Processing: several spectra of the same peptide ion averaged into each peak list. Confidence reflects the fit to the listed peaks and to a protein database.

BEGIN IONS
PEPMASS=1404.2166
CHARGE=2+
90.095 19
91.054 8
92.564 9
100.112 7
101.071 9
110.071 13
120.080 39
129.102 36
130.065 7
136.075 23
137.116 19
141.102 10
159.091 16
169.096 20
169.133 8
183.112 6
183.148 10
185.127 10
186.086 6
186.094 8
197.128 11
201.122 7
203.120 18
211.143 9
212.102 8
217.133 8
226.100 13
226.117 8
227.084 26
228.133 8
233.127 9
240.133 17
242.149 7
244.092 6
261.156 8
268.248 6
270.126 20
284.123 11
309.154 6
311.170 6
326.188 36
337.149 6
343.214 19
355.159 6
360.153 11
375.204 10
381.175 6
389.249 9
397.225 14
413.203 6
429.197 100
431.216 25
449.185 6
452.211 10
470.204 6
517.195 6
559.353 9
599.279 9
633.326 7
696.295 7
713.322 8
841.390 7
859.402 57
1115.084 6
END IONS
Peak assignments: 261.16 y2; 389.25 y3; 559.35 y5; 360.15 b3; 599.28 b6; 713.32 b7; 129.10 y1-H2O; 696.30 b7-NH3; 217.13 a2; 120.08 imm F; 136.08 imm Y
Rank 1: FPDPAANPYLC[Carbamidomethyl]FAALLMAGLDGIKNK 0.60

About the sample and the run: The sample originates from Escherichia coli. Fragmentation used: HCD.